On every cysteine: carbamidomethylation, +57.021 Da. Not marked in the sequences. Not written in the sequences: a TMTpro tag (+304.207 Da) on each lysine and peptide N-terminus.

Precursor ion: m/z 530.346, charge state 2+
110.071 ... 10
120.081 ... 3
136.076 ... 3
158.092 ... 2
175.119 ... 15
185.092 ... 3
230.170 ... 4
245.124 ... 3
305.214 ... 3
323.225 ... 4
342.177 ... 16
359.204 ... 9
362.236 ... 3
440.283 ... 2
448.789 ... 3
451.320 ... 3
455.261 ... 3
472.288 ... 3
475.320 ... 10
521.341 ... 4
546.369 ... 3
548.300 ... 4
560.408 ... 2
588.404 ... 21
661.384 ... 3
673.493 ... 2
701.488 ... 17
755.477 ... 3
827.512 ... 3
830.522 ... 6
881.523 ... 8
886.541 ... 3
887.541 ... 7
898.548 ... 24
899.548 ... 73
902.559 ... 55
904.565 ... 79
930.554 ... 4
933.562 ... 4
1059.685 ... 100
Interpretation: GLLLPSR - 99%
Modifications: only the fixed ones
Calculated monoisotopic mass: 1058.6773 Da
Intensity explained: 40%
Cleavages seen: 5 of 6
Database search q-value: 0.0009
Observed mass: 1058.677 Da
Order not shown by the fragments: P5-S6
Assignments:
175.119: y1
359.204: y3
472.288: y4
362.236: b1
475.320: b2
588.404: b3
701.488: b4
158.092: y1-NH3
245.124: y2-NH3
342.177: y3-NH3
455.261: y4-NH3
560.408: a3
673.493: a4
521.341: prec-H2O++
1059.685: prec
305.214: tag ion

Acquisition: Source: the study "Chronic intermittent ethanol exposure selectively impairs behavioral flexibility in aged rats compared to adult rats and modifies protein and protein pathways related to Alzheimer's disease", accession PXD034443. The sample originates from Rattus norvegicus. Sample conditions: material: hippocampus; time: young adult (8 weeks old at start); tmt mix: ethanol gavage and water gavage rats; fraction: 16. Digestion enzyme: trypsin. Instrument for these spectra: Q Exactive HF.